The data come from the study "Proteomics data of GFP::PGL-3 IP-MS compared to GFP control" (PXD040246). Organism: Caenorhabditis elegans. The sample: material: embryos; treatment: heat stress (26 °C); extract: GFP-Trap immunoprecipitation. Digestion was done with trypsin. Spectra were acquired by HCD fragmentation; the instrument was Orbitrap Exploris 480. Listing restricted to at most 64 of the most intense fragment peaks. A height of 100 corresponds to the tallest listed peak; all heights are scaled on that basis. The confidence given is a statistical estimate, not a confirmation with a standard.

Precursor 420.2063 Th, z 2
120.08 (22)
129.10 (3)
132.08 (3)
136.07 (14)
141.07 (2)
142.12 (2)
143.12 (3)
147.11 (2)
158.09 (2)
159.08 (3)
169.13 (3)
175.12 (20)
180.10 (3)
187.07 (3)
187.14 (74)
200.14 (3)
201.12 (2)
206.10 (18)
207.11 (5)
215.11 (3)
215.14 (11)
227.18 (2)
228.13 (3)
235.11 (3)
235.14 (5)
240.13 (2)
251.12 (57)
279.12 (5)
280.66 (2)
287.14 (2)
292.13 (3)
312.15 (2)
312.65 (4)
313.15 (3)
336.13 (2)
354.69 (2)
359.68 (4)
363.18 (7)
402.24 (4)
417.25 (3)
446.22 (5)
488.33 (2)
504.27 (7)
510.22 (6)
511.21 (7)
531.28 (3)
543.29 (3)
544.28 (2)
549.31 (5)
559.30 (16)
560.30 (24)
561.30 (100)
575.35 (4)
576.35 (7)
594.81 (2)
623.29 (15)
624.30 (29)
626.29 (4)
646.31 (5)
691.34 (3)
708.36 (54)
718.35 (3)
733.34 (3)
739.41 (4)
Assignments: y1 +R (175.12) | y3 +LE (417.25) | y4 +S (504.27) | y5 +G (561.30) | y6 +F (708.36) | y6^2+ (354.69) | b2 +MF (279.12) | b3 +G (336.13) | y1-NH3 (158.09) | y2-NH3 (287.14) | y5-H2O (543.29) | y5-NH3 (544.28) | y6-NH3 (691.34) | a2 (251.12) | internal SL (201.12) | internal FGS (292.13) | imm(F) (120.08)
Peptide call: MFGSLER, 95%
Modifications: none | Formula: C36H58N10O11S | Share of listed intensity explained: 46% | From protein: Serine/threonine-protein phosphatase 4 regulatory subunit 1 (ppfr-1, G5ECH5) | Species: Caenorhabditis elegans | Measured neutral mass: 838.398 Da | Residues the ladder does not order: L5-E6